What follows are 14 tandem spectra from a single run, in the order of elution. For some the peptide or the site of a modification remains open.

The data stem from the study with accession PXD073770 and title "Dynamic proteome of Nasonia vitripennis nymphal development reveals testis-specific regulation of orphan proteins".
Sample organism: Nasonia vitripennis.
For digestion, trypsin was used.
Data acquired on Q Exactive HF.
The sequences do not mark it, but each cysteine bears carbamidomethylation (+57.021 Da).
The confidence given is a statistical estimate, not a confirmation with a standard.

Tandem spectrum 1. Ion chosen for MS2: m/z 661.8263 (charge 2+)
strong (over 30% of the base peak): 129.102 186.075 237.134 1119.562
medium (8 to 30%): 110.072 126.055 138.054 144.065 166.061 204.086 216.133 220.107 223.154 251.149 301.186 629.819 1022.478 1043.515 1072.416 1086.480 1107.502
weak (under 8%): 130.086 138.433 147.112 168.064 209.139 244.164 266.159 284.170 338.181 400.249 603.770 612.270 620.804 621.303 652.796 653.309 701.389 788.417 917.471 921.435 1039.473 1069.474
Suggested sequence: none found
Measured neutral mass: 1321.638 Da

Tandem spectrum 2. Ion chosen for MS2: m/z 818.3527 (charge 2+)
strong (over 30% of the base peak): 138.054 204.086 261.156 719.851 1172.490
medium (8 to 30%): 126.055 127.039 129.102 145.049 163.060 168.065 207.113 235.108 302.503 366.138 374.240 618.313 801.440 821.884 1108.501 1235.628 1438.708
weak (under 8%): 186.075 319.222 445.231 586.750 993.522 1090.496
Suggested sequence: FSEDGAYCITSGSNK
Confidence in the match: 60%
Measured neutral mass: 1634.691 Da
Annotated peaks:
y2: 261.156
b2: 235.108
y1-H2O: 129.102
a2: 207.113

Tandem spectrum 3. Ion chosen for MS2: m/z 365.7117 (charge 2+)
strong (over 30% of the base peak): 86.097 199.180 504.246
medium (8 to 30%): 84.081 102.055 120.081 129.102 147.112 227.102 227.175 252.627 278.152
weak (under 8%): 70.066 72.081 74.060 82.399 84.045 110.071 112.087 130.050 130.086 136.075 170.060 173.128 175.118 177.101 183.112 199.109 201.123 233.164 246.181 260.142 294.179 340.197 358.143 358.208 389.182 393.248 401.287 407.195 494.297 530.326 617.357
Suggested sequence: not identified
Measured neutral mass: 729.409 Da

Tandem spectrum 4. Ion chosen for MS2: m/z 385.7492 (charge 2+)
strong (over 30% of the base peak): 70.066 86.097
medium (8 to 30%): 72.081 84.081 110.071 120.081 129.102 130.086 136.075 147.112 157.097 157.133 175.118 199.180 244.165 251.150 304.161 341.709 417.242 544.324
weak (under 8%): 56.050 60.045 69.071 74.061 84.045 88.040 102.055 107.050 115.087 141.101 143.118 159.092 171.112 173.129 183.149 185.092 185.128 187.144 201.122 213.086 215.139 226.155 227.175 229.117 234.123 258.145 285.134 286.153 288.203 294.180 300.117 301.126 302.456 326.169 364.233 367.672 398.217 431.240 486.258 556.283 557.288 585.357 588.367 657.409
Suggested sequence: no peptide assigned
Measured neutral mass: 769.484 Da

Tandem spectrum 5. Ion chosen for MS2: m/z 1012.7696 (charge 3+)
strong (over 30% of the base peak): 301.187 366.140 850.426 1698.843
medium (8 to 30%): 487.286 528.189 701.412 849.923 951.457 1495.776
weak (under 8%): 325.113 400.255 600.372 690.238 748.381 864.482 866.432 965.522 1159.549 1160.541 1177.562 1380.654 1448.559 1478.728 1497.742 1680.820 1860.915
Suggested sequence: no confident match
Measured neutral mass: 3035.287 Da

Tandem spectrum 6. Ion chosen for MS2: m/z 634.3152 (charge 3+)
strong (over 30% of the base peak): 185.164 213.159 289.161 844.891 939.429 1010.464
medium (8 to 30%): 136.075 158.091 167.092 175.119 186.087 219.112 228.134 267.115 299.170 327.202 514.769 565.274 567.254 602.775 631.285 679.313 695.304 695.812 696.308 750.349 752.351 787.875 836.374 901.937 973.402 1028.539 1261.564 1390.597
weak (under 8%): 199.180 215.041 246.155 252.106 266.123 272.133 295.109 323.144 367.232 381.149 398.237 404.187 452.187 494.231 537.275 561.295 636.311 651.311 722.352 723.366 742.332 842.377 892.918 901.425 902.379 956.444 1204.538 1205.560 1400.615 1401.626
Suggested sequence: none found
Measured neutral mass: 1899.924 Da

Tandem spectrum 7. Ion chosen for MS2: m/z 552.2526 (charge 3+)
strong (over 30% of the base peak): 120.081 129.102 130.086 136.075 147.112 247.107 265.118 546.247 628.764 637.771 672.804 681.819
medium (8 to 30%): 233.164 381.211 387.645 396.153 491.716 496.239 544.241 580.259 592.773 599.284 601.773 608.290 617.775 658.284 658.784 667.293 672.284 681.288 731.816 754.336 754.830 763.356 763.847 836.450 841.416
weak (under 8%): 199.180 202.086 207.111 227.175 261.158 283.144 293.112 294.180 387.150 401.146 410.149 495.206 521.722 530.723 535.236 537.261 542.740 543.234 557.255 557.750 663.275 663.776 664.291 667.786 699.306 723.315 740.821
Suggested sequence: unknown
Measured neutral mass: 1653.736 Da

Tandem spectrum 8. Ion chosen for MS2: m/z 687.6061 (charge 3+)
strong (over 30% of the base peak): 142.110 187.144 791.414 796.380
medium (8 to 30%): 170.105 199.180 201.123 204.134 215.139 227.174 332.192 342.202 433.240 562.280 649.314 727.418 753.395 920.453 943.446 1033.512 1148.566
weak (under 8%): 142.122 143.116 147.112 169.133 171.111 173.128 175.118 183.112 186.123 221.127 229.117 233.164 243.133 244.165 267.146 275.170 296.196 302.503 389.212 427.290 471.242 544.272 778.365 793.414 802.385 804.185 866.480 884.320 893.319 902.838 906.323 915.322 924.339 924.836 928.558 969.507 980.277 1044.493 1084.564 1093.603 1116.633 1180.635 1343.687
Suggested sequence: no confident match
Measured neutral mass: 2059.796 Da

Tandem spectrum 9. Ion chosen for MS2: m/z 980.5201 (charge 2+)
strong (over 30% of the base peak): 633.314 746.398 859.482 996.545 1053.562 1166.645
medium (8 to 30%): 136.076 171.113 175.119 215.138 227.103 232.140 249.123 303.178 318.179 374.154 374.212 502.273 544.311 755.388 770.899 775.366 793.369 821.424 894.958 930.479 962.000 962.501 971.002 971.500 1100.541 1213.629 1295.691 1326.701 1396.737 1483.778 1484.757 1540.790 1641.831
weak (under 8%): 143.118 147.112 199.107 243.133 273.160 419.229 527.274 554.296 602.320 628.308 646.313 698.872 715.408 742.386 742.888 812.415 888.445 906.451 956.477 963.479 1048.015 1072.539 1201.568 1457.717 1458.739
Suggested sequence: unassigned
Measured neutral mass: 1959.026 Da

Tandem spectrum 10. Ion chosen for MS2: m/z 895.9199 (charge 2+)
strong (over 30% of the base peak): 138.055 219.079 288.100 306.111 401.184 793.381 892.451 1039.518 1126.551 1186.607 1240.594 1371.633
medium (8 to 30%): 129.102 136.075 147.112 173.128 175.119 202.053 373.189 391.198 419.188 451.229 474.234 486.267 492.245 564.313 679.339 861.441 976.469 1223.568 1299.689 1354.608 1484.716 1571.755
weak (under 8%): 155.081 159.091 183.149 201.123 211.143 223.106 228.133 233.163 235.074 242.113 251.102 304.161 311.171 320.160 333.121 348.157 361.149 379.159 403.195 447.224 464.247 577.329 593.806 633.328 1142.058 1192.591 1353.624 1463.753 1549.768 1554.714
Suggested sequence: none found
Measured neutral mass: 1789.825 Da
Several fragments fit a peptide of similar m/z: AM(+15.99)SIMNSFVNDIFER, charge 2, m/z 895.42; its peaks: y1 175.119, b2 219.079, y2 304.161, b3 306.111, y3 451.229, y4 564.313, y5 679.339, y6 793.381, y7 892.451, y8 1039.518, y9 1126.551, y10 1240.594, y11 1371.633, y12 1484.716, y13 1571.755

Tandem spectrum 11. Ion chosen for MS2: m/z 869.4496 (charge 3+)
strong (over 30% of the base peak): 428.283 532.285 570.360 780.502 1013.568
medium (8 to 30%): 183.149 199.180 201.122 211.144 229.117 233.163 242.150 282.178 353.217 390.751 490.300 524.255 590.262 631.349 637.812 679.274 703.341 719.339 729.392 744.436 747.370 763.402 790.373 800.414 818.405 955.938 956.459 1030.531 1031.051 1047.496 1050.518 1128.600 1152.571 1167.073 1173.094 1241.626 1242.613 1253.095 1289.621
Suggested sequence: not identified
Measured neutral mass: 2605.327 Da

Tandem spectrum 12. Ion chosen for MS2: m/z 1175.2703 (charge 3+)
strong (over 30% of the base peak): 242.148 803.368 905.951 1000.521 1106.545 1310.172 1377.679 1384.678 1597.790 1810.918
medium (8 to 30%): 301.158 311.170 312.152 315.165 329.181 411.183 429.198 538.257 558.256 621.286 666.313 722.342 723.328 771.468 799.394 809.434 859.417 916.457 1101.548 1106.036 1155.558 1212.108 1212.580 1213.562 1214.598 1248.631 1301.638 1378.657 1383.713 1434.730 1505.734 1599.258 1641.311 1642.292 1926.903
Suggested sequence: none found
Measured neutral mass: 3522.789 Da

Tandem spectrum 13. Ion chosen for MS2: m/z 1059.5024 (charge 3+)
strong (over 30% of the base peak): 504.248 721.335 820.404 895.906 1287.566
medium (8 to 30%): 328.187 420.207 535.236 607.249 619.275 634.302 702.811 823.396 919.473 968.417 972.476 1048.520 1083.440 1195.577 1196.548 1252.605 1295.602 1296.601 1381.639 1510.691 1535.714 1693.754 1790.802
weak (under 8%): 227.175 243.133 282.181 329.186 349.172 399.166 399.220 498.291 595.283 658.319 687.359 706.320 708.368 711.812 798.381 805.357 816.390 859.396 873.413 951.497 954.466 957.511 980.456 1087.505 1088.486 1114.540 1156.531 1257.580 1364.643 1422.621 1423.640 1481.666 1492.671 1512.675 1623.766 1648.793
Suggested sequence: no reliable match
Measured neutral mass: 3175.485 Da

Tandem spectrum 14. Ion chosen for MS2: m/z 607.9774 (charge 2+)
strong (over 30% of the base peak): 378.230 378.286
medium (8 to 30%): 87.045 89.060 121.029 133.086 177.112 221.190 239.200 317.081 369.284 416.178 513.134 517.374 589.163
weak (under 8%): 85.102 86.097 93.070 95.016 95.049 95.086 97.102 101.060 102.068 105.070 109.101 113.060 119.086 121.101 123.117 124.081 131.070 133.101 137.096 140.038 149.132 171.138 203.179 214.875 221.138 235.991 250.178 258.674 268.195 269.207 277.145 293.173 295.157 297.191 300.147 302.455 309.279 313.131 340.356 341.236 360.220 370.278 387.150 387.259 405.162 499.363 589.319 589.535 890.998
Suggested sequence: unknown
Measured neutral mass: 1213.940 Da